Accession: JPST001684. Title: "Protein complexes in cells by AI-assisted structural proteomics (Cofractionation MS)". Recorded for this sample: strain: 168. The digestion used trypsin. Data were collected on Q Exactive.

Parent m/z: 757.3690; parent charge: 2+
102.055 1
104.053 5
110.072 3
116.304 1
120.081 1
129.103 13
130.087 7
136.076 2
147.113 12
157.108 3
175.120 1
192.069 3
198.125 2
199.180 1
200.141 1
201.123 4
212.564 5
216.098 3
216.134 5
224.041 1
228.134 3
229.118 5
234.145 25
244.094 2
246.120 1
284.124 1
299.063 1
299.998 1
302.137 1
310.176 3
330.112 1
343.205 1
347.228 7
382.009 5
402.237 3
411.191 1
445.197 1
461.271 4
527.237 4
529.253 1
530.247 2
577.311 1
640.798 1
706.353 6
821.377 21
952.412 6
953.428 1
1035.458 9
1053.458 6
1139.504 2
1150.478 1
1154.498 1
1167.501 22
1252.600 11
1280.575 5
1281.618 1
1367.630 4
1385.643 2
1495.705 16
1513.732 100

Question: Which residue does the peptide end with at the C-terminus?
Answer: K = lysine.

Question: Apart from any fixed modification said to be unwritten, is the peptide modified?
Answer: No modifications to list.

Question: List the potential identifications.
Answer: RVSSFEDMTNLSK (very high, 99%)

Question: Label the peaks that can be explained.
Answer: 147.113 y1 +K, 234.145 y2 +S, 347.228 y3 +L, 461.271 y4 +N, 343.205 b3 +RVS, 577.311 b5 +SF, 706.353 b6 +E, 821.377 b7 +D, 411.191 b7++, 952.412 b8 +M, 1053.458 b9 +T, 527.237 b9++, 1167.501 b10 +N, 1280.575 b11 +L, 640.798 b11++, 1367.630 b12 +S, 129.103 y1-H2O, 130.087 y1-NH3, 216.134 y2-H2O, 1154.498 y10-NH3, 1035.458 b9-H2O, 1150.478 b10-NH3, 1252.600 a11, 1513.732 precursor, 201.123 internal LS, 216.098 internal TN, 228.134 internal NL, 102.055 immonium E, 104.053 immonium M, 120.081 immonium F